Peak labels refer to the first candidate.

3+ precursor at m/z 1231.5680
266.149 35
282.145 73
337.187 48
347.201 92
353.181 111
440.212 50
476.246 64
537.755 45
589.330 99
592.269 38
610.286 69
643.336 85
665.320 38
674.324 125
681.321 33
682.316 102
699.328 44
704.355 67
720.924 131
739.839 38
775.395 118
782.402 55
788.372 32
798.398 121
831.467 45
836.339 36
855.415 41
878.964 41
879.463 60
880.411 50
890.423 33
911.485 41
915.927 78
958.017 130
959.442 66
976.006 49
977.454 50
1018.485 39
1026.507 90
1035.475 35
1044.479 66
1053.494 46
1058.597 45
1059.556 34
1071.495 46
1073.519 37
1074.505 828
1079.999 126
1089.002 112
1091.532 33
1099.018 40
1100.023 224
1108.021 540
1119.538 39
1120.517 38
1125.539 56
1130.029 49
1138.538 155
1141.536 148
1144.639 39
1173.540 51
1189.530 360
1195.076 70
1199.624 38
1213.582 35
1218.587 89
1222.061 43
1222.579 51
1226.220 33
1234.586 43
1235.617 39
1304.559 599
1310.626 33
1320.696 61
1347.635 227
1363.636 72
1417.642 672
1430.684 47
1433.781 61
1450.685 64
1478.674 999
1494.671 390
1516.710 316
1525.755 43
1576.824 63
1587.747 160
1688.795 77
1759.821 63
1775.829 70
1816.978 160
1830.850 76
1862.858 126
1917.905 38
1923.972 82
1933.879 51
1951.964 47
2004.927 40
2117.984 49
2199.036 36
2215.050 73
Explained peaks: y3 +ATR (347.20), y4 +E (476.25), y5 +L (589.33), y6 +D (704.36), y7 +A (775.40), y8 +D (890.42), y9 +S (977.45), y10 +P (1074.51), y10(2+) (537.76), y11 +D (1189.53), y12 +D (1304.56), y13 +L (1417.64), y14 +V (1516.71), y15 +A (1587.75), y17 +ST (1775.83), y18 +S (1862.86), y19 +A (1933.88), y22 +PPA (2199.04), y22(2+) (1100.02), y23(2+) +M[Oxidation] (1173.54), b5 (643.34), b7 +PD (855.42), b8 +Y (1018.49), b10 +TV (1218.59), b11 +E (1347.64), b11(2+) (674.32), b12 +M[Oxidation] (1494.67), b15 +PPA (1759.82), b15(2+) (880.41), b16 +A (1830.85), b16(2+) (915.93), b17(2+) +S (959.44), b18 +S (2004.93), b19(2+) +T (1053.49), b20(2+) +A (1089.00), b21(2+) +V (1138.54), b22(2+) +L (1195.08), y23-CH4SO(2+) (1141.54), b11-H2O(2+) (665.32), b19-H2O(2+) (1044.48), b20-H2O(2+) (1080.00), b21-NH3(2+) (1130.03), PPA internal (266.15), PPAA internal (337.19)
Best candidate: MQNLRPDYTVEM[Oxidation]PPAASSTAVLDDPSDADLEATR (90%); MQNLRPDYTVEMPP[Oxidation]AASSTAVLDDPSDADLEATR (5%)
These differ only in where the modification sits.
Mods: oxidation on M12
Elemental formula: C154H246N42O59S2
Share of listed intensity explained: 58%
Backbone bonds with an ion: 23 of 33
Precursor neutral mass: 3691.682 Da
Order taken from the database: M1-R5, P6-D7, T9-V10, P13-A15, A32-R34

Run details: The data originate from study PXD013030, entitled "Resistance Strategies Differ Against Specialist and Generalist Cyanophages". Experimental condition: organism: Synechococcus; treatment: uninfected. Cleavage enzyme: trypsin. Mass spectrometer: Q Exactive. Fragmentation method: HCD.